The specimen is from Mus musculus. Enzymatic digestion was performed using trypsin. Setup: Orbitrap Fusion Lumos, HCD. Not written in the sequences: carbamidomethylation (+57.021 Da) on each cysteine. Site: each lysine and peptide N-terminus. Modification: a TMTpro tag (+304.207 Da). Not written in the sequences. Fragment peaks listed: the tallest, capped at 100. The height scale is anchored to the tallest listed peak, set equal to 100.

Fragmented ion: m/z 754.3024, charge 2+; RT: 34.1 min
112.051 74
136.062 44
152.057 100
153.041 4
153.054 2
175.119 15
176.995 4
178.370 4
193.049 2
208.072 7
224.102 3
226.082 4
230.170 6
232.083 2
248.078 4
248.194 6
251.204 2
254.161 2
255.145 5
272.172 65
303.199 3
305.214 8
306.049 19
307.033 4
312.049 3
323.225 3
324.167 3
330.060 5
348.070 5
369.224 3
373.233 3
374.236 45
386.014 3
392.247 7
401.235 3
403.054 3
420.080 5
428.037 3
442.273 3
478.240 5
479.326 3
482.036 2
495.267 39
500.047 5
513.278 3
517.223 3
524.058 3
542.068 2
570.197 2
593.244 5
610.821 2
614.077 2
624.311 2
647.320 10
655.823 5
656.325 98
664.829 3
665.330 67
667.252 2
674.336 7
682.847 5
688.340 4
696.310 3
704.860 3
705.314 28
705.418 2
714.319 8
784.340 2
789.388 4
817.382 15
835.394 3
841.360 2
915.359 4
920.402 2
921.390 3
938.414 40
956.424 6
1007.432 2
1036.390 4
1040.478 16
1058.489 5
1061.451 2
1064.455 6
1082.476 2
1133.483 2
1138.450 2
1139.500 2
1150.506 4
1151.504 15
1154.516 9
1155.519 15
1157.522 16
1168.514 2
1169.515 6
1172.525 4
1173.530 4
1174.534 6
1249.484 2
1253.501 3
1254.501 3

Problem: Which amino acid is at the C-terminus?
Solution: R (arginine).

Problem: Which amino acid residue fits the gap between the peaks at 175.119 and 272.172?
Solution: gap=97.053; residue=proline (P); residue mass=97.053

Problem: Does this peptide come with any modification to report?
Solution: Yes. On the peptide: phosphorylation on S1 and phosphorylation on S8.

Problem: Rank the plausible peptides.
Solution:
#1 S[+79.9663]PGCEPGS[+79.9663]PR (0.99)

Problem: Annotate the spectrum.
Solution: 175.119: y1+ | 254.161: y2-H2O+ | 255.145: y2-NH3+ | 272.172: y2+ | 305.214: whole tag | 495.267: y5-H3PO4+ | 593.244: y5+ | 624.311: y6-H3PO4+ | 688.340: b4-H3PO4+ | 705.314: p-H3PO4++ | 784.340: y7-H3PO4+ | 817.382: b5-H3PO4+ | 841.360: y8-H3PO4+ | 915.359: b5+ | 938.414: y9-H3PO4+ | 1036.390: y9+ | 1138.450: b8-H3PO4+

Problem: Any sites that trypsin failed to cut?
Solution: Zero.

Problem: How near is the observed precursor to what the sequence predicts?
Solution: The theoretical value, m/z 754.3023, yields a relative error of +0.2 ppm.

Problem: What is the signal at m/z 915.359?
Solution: The peak at m/z 915.359 belongs to b5+, i.e. the first 5 residues (SPGCE), charge 1+.